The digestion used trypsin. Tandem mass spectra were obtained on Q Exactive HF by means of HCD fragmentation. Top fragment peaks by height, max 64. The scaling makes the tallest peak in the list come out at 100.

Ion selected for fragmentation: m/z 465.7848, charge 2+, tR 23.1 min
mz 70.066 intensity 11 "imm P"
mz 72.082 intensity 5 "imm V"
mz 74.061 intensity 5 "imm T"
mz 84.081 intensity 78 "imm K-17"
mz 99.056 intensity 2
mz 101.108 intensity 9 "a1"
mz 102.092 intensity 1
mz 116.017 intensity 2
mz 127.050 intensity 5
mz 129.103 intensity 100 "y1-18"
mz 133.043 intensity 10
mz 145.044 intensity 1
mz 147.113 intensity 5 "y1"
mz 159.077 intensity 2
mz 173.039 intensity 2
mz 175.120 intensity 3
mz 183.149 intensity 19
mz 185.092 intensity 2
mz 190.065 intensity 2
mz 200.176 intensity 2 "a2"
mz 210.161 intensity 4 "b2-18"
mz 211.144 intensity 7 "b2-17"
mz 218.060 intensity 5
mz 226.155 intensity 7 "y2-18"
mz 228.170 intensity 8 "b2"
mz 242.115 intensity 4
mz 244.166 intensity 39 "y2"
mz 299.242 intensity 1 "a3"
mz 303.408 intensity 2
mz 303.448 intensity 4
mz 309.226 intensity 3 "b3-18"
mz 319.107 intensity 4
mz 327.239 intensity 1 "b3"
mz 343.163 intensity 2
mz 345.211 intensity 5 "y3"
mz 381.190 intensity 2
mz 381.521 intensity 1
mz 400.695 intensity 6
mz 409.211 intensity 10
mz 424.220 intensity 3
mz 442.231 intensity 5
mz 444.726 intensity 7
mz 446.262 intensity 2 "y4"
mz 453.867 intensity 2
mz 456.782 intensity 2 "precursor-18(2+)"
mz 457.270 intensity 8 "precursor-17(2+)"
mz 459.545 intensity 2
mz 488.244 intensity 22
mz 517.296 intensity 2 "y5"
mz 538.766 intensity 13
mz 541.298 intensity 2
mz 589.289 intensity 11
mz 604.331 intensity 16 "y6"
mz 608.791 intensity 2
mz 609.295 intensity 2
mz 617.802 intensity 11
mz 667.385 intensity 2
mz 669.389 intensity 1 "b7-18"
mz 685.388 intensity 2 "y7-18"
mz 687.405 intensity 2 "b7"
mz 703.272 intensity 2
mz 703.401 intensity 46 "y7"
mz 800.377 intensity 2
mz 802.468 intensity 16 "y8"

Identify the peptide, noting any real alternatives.
KVVSATTPK
Confidence: confident, 99%